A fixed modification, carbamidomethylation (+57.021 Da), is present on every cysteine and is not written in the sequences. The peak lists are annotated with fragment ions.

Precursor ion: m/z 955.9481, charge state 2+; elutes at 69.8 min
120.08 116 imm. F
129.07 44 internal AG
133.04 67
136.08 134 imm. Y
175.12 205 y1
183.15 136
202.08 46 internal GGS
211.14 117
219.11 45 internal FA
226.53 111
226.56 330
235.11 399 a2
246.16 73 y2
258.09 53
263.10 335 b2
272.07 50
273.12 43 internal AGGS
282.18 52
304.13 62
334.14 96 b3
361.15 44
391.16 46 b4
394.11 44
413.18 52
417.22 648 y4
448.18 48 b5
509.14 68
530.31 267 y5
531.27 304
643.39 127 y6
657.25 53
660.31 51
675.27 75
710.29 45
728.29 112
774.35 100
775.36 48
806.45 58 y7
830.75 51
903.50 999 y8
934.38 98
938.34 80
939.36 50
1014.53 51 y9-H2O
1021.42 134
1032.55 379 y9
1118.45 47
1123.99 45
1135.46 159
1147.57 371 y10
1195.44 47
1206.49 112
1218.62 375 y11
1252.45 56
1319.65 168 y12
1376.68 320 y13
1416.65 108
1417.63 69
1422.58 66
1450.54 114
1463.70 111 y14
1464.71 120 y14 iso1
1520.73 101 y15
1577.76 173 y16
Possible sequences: {"DFAGGSGTADEPYLIGNAR": 0.99}
Mods: none; Elemental formula: C82H123N23O30; Monoisotopic mass: 1909.8806 Da; Precursor error: +0.5 ppm; Cleavages seen: 16 of 18; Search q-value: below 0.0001; Protein: GLUG motif-containing protein (Ferpe_1998, H9UEV3); Protein positions: 453-471; Organism: Fervidobacterium pennivorans; Precursor neutral mass: 1909.882 Da; Termini: one end was not made by the enzyme; Residues whose order the peaks leave open: D1-F2, G16-N17

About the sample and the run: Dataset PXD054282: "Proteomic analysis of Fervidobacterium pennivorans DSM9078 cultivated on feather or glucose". Sampled organism(s): Fervidobacterium pennivorans DSM 9078. The digest was prepared with trypsin. Measured on Orbitrap Exploris 480.